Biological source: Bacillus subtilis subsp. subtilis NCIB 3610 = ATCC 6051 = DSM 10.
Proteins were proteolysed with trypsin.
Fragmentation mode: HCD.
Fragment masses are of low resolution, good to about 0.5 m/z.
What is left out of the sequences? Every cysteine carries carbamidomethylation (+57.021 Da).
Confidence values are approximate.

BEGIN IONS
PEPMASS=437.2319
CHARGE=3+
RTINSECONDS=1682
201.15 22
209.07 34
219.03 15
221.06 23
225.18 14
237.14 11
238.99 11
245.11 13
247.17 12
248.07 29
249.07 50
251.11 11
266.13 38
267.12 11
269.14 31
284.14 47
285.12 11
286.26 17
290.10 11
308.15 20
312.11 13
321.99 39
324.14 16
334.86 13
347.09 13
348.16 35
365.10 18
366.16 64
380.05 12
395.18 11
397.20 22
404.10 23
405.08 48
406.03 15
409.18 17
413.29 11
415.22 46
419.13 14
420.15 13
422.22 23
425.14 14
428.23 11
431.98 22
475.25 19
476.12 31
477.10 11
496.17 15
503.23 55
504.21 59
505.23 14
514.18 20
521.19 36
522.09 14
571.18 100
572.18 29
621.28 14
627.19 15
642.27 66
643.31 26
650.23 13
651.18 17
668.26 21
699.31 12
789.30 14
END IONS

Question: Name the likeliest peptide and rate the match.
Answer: QHVGVFAGVMHK, probability 99%

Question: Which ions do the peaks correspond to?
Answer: 284.14 -> y2 +HK; 415.22 -> y3 +M; 571.18 -> y5 +GV; 642.27 -> y6 +A; 321.99 -> y6 2+; 789.30 -> y7 +F; 395.18 -> y7 2+; 266.13 -> b2 +QH; 365.10 -> b3 +V; 422.22 -> b4 +G; 521.19 -> b5 +V; 668.26 -> b6 +F; 334.86 -> b6 2+; 397.20 -> y3-H2O; 248.07 -> b2-H2O; 249.07 -> b2-NH3; 503.23 -> b5-H2O; 504.21 -> b5-NH3; 505.23 -> b5-NH3 isotope; 522.09 -> b5 isotope; 572.18 -> y5 isotope; 643.31 -> y6 isotope